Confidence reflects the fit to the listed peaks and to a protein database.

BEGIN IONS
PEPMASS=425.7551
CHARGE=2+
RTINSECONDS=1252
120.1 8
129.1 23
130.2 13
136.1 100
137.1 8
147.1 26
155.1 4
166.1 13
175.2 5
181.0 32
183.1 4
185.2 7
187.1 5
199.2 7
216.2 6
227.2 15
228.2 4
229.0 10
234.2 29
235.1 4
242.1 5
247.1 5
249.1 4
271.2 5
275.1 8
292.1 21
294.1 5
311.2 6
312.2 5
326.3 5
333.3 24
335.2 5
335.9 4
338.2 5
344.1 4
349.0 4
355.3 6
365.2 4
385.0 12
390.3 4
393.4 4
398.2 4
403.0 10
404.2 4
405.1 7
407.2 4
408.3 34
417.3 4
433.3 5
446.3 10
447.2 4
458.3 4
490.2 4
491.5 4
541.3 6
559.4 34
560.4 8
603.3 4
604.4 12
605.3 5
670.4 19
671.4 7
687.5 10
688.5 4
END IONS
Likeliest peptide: YQLIVSK
Estimated probability: 99%
Formula: C40H67N9O11
Calculated monoisotopic mass: 849.4960 Da
Source protein: L-arabinose isomerase (Ccel_1033, B8I9D5)
Protein positions: 393-399
Neutral mass: 849.496 Da
Order not shown by the fragments: none
Ions assigned: 129.1 is y1-H2O+; 147.1 is y1+; 216.2 is y2-H2O+; 234.2 is y2+; 275.1 is b2-NH3+; 292.1 is b2+; 333.3 is y3+; 405.1 is b3+; 446.3 is y4+; 541.3 is y5-H2O+; 559.4 is y5+; 560.4 is y5+ isotope; 670.4 is y6-NH3+; 671.4 is y6-NH3+ isotope; 687.5 is y6+; 688.5 is y6+ isotope

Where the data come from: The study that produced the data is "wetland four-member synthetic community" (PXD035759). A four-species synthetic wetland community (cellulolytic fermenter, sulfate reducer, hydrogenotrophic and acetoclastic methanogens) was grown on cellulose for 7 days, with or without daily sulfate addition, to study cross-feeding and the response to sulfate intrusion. Sample conditions: organism: Ruminiclostridium cellulolyticum + Desulfovibrio vulgaris + Methanospirillum hungatei + Methanosaeta concilii; strain: H10 + Hildenborough + JF-1 + GP6; material: cells (quad-culture cell pellet); medium: modified VM medium with 10 g/L cellulose. The sample was digested using trypsin. MS/MS on LTQ Orbitrap Elite, fragmentation by HCD. Fragment masses are of low resolution, good to about 0.5 m/z.